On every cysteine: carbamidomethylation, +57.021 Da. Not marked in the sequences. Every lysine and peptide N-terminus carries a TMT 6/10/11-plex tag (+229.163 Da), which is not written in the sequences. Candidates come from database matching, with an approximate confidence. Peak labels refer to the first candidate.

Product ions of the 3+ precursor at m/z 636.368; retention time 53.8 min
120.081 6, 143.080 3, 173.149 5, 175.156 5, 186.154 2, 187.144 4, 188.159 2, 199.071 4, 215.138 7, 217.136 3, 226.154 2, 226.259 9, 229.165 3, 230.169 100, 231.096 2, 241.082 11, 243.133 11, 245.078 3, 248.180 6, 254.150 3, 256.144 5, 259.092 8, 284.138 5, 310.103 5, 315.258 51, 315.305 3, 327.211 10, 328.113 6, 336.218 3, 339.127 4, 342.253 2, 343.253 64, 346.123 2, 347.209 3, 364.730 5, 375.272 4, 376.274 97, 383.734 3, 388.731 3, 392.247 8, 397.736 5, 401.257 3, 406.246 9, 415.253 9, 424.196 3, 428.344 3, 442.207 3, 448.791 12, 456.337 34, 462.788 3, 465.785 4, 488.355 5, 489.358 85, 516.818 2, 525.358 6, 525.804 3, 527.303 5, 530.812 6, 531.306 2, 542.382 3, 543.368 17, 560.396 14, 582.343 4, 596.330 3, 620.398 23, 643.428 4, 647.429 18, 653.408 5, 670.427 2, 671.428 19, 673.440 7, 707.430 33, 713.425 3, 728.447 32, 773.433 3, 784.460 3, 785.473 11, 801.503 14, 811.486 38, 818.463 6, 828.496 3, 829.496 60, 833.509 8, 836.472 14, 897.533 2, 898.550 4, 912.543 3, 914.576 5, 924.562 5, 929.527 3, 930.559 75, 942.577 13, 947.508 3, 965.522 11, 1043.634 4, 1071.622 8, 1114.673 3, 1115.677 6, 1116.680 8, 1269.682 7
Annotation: y1 at 376.274; y2 at 489.358; y3 at 620.398; y4 at 707.430; y5 at 836.472; y6 at 965.522; b1 at 343.253; b2 at 456.337; b3 at 543.368; b4 at 671.428; b5 at 728.447; b6 at 829.496; b7 at 942.577; b8 at 1071.622; y5-H2O at 818.463; y6-H2O at 947.508; b3-H2O at 525.358; b6-H2O at 811.486; b7-H2O at 924.562; b10-H2O at 1269.682; a1 at 315.258; a2 at 428.344; a4 at 643.428; a6 at 801.503; internal TI-CO at 187.144; internal TI at 215.138; internal EE-CO at 231.096; internal EE-H2O at 241.082; internal IE at 243.133; internal EE at 259.092; internal EES-H2O at 328.113; internal EES at 346.123; tag ion at 230.169
Plausible peptides:
1. LISQGTIEESMLK, probability 0.99
Modifications: only the fixed ones
Formula: C78[13C]8H149N17[15N]2O26S
Monoisotopic mass: 1906.0851 Da
Explained intensity: 67%
Bonds covered: 12 of 12
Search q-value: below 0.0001

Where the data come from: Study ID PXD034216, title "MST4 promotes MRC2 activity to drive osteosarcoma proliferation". Sample origin: Homo sapiens. Sample details: strain: SaOS-2; material: osteosarcoma cells; tmt mix: MST4 overexpression and empty vector control, three replicates each. The proteins were cleaved with trypsin. Mass spectrometer: Orbitrap Fusion. Fragmentation method: HCD.